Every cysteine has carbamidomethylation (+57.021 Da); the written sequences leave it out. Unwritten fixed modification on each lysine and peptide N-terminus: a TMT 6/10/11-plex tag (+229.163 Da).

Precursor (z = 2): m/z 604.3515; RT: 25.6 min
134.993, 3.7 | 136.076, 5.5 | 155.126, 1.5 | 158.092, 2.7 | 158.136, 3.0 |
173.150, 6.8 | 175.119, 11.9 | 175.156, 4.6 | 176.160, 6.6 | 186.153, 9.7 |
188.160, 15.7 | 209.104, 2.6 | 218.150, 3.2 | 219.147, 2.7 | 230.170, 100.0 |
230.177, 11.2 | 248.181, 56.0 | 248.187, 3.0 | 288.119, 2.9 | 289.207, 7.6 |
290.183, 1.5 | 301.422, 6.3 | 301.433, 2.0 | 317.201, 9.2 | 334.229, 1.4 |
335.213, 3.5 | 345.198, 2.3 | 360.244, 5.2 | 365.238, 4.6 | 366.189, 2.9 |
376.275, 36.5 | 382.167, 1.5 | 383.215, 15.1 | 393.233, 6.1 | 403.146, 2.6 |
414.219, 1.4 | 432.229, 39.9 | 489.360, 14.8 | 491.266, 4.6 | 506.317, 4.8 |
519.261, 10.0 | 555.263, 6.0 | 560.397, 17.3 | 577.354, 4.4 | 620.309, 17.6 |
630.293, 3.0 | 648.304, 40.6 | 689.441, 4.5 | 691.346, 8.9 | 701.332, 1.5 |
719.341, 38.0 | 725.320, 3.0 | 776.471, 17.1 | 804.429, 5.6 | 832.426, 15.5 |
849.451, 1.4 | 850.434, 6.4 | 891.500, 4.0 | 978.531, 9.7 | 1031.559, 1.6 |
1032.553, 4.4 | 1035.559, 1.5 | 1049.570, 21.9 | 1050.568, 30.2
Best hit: SN[Deamidated]SEALK, probability 0.99
Modifications: deamidation on N2; Formula: C46[13C]8H92N10[15N]2O18; Monoisotopic mass: 1206.6862 Da; Mass error: +1.9 ppm; Explained intensity: 58%; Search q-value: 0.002; Organism: Mus musculus; Neutral mass: 1206.688 Da; Stretches of unproven order: none
Peaks accounted for: 376.28 [y(1)], 489.36 [y(2)], 560.40 [y(3)], 689.44 [y(4)], 776.47 [y(5)], 891.50 [y(6)], 317.20 [b(1)], 432.23 [b(2)], 519.26 [b(3)], 648.30 [b(4)], 719.34 [b(5)], 832.43 [b(6)], 414.22 [b(2)-H2O], 630.29 [b(4)-H2O], 701.33 [b(5)-H2O], 289.21 [a(1)], 491.27 [a(3)], 620.31 [a(4)], 691.35 [a(5)], 804.43 [a(6)], 288.12 [internal SEA], 403.15 [internal N[Deamidated]SEA], 230.17 [cleaved tag]

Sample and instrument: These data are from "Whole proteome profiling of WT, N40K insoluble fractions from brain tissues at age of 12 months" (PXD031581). The biological material was derived from Mus musculus. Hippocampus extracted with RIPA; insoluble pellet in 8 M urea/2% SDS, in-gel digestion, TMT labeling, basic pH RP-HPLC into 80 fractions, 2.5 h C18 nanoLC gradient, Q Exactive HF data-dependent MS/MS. Conditions of this sample: run type: fraction series; material: hippocampus; time: 12 months of age; extract: RIPA-insoluble fraction (8 M urea, 2% SDS); tmt mix: wild type and N40K transgenic; fraction: 28. Peptides were produced with trypsin as the protease. Fragmentation by HCD; spectra measured on Q Exactive HF.